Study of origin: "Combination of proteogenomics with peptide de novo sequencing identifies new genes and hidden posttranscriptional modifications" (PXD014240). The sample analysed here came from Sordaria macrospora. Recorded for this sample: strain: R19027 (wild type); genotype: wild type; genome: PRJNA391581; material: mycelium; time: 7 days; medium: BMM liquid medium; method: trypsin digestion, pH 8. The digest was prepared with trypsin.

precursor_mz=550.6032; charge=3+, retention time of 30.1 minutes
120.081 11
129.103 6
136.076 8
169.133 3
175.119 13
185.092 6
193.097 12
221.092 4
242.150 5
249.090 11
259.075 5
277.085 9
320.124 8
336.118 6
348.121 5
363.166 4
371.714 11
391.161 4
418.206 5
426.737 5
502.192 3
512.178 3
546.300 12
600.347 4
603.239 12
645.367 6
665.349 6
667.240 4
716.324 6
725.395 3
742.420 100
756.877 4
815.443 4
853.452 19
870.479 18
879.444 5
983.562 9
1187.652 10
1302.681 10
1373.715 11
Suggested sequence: M[Oxidation]EADGFIQPVKQDR
Confidence: confident
Mods: oxidation on M1; Molecular formula: C70H112N20O24S; Calculated monoisotopic mass: 1648.7879 Da; Share of listed intensity explained: 80%; Species: Sordaria macrospora; Precursor neutral mass: 1648.788 Da; Residues the ladder does not order: M1-E2, G5-F6, Q12-D13
Interpreted peaks: 175.119 [y1], 418.206 [y3], 546.300 [y4], 645.367 [y5], 742.420 [y6], 371.714 [y6++], 870.479 [y7], 983.562 [y8], 1187.652 [y10], 1302.681 [y11], 1373.715 [y12], 277.085 [b2], 348.121 [b3], 667.240 [b6], 725.395 [y6-NH3], 853.452 [y7-NH3], 426.737 [y7-H2O++], 259.075 [b2-H2O], 603.239 [b6-CH4SO], 716.324 [b7-CH4SO], 249.090 [a2], 320.124 [a3], 242.150 [internal-IQ], 391.161 [internal-ADGF], 120.081 [imm. F]